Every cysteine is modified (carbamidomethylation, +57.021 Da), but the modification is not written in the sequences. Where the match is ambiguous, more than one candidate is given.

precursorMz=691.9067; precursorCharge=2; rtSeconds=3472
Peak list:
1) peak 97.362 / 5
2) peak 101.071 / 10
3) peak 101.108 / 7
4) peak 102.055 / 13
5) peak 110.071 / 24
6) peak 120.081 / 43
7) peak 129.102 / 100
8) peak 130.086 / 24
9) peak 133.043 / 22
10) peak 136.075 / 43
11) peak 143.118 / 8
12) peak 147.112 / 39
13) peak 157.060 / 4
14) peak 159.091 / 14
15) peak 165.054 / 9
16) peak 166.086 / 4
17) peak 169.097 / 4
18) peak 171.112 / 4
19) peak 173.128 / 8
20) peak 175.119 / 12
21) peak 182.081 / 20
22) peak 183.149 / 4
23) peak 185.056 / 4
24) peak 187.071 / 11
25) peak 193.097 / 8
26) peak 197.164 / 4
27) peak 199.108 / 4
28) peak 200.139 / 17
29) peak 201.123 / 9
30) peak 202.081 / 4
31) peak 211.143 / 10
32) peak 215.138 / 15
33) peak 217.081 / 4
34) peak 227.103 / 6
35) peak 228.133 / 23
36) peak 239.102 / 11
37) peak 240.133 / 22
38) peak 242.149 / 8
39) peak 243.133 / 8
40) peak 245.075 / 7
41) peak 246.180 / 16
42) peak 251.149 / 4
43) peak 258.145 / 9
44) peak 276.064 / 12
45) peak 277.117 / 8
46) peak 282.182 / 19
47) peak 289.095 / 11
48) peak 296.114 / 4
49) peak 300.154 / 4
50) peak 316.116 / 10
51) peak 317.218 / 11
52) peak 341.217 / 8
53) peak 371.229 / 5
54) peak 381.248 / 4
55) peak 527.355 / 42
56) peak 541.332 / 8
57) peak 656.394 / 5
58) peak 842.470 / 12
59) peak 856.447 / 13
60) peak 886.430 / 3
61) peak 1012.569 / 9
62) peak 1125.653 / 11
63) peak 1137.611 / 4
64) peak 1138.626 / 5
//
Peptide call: KELGIWEPLAVK
Confidence: confident
Next best: none
Molecular formula: C66H107N15O17
Theoretical neutral mass: 1381.7969 Da
Bond coverage: 8 of 11
Protein: T-complex protein 1 subunit gamma (CCT3, P49368)
Position in protein: 491-502
Taxon: Homo sapiens
Neutral mass: 1381.799 Da
Residues whose order the peaks leave open: K1-E2, G4-I5, P8-L9
Fragment assignments: 147.112 is y1, 246.180 is y2, 317.218 is y3, 527.355 is y5, 656.394 is y6, 842.470 is y7, 1012.569 is y9, 1125.653 is y10, 258.145 is b2, 371.229 is b3, 541.332 is b5, 856.447 is b7, 1137.611 is b10, 129.102 is y1-H2O, 130.086 is y1-NH3, 240.133 is b2-H2O, 101.108 is a1, 282.182 is int(PLA), 300.154 is int(ELG), 381.248 is int(PLAV), 102.055 is imm(E), 159.091 is imm(W)

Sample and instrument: The sample was sourced from Homo sapiens. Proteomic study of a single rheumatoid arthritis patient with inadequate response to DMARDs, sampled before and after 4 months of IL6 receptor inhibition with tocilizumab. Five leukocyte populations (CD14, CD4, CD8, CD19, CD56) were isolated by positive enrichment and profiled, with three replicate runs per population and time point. Recorded for this sample: clinical group: rheumatoid arthritis; material: CD14+ monocytes; treatment: tocilizumab; time: 4 months; method: LC-MS/MS Q Exactive. MS/MS fragmentation: HCD.